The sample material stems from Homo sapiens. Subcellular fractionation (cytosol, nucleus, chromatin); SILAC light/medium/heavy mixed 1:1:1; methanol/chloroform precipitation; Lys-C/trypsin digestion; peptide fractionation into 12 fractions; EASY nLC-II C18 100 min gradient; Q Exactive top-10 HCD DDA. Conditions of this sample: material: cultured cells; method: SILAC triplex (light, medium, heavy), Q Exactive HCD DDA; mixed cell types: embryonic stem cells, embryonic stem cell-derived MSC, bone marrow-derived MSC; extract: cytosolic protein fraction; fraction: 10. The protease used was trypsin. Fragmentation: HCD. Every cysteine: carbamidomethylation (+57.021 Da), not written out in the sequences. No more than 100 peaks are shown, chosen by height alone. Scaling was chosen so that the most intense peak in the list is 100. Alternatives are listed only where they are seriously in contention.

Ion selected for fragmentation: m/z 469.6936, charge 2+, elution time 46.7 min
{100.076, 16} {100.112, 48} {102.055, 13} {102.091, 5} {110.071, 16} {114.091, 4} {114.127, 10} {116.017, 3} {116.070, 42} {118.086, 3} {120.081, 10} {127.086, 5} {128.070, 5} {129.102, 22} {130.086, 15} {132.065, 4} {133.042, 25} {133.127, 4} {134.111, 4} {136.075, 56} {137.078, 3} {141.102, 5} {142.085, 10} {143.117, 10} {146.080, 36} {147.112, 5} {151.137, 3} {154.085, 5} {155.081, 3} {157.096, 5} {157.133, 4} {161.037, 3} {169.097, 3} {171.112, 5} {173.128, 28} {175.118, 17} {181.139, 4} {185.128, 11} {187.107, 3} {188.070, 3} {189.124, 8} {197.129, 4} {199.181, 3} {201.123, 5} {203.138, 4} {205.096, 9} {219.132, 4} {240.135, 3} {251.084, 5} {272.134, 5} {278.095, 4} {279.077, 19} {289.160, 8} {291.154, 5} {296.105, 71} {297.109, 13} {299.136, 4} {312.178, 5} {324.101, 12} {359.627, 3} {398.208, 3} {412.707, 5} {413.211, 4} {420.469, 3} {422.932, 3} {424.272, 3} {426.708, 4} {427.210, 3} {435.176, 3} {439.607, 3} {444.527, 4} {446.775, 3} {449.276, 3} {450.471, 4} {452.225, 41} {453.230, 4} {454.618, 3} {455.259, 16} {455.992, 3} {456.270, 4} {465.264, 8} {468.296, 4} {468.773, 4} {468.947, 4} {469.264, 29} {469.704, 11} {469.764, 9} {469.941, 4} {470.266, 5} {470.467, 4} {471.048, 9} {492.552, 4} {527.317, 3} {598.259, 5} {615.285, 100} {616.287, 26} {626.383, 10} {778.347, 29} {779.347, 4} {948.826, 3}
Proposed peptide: CYYYNR 98%
Calculated monoisotopic mass: 937.3752 Da
Cleavages seen: 5 of 5
From protein: Rho GTPase-activating protein 12 (ARHGAP12, Q8IWW6)
Location: 281-286
Protein's organism: Homo sapiens
Precursor neutral mass: 937.373 Da
Order not fixed by the main ion series: none
Annotation:
  615.285 y4
  296.105 a2
  136.075 imm Y
  452.225 y3
  778.347 y5
  616.287 y4 M+1
  133.042 a1
  175.118 y1
  297.109 a2 M+1
  324.101 b2
  289.160 y2
  272.134 y2-NH3
  598.259 y4-NH3
  453.230 y3 M+1
  779.347 y5 M+1
  137.078 imm Y M+1